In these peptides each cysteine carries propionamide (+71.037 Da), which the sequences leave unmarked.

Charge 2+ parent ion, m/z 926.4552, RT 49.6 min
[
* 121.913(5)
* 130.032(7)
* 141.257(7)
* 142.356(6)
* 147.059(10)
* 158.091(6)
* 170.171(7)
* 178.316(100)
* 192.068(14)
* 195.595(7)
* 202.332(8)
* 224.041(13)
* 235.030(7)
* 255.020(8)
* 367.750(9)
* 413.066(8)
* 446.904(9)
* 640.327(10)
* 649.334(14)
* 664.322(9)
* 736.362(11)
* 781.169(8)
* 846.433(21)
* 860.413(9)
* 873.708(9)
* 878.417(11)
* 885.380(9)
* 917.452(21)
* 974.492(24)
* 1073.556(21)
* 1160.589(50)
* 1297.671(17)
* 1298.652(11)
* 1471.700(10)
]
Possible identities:
* [Gln->pyro-Glu]-QVGLCHSVQGTAEELAR (0.90)
Calculated mass: 1850.8945 Da
Mass error: +0.7 ppm
Matched intensity: 45%
Measured neutral mass: 1850.896 Da
Order not shown by the fragments: Q1-L4, G10-R17
Fragment ions: 1160.59: y11, 974.49: y9, 917.45: precursor-H2O++, 1073.56: y10, 846.43: y8, 1297.67: y12, 649.33: y12++, 736.36: y13++, 878.42: b8, 640.33: y12-H2O++, 1471.70: y13, 860.41: b8-H2O, 158.09: y1-NH3

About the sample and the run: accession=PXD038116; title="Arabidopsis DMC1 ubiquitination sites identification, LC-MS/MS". Sample conditions: organism: Arabidopsis thaliana; material: recombinant DMC1 protein purified from Escherichia coli; treatment: in vitro ubiquitination assay. The peptides come from proteins digested with trypsin. The mass spectrometer was Orbitrap Fusion Lumos.